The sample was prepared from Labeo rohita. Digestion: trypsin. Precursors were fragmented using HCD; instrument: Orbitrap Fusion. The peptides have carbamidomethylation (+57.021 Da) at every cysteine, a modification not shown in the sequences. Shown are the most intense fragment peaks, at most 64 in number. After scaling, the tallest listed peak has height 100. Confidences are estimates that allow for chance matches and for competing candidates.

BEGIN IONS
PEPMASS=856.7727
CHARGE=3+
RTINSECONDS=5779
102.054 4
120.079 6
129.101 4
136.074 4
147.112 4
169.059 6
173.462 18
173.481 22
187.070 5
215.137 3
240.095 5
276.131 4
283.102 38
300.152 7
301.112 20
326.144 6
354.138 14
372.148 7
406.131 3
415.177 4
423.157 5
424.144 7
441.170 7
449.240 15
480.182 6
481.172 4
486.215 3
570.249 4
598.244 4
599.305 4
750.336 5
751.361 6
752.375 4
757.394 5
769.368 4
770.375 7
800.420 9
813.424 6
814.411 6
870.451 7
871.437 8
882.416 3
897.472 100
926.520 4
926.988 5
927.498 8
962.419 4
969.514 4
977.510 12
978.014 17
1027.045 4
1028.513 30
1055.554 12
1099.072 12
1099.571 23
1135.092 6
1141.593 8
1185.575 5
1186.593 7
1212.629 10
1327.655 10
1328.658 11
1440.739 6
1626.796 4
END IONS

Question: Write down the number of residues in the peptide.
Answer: Number of residues: 25.

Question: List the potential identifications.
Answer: {"EGNASGVTLLDALDAIMPPSRPTDK": "99%"}

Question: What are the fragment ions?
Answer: 102.05 a1 | 129.10 y1-H2O | 147.11 y1 | 169.06 b2-H2O | 187.07 b2 | 215.14 int(TL) | 283.10 b3-H2O | 300.15 int(LDA) | 301.11 b3 | 354.14 b4-H2O | 372.15 b4 | 415.18 int(DALD) | 441.17 b5-H2O | 449.24 y8++ | 598.24 b7-NH3 | 599.31 y5-NH3 | 800.42 y7 | 870.45 y16++ | 897.47 y8 | 926.99 y17++ | 927.50 y17++ isotope | 977.51 y18++ | 978.01 y18++ isotope | 1027.05 y19++ | 1028.51 y9 | 1055.55 y20++ | 1099.07 y21++ | 1099.57 y21++ isotope | 1141.59 y10 | 1212.63 y11 | 1327.66 y12 | 1328.66 y12 isotope | 1440.74 y13 | 1626.80 y15

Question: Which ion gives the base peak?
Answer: Peak m/z 897.472 -> y8: the last 8 residues (PPSRPTDK), charge 1+.

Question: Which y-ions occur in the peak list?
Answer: y1, y7, y8, y9, y10, y11, y12, y13, y15, y16, y17, y18, y19, y20 and y21.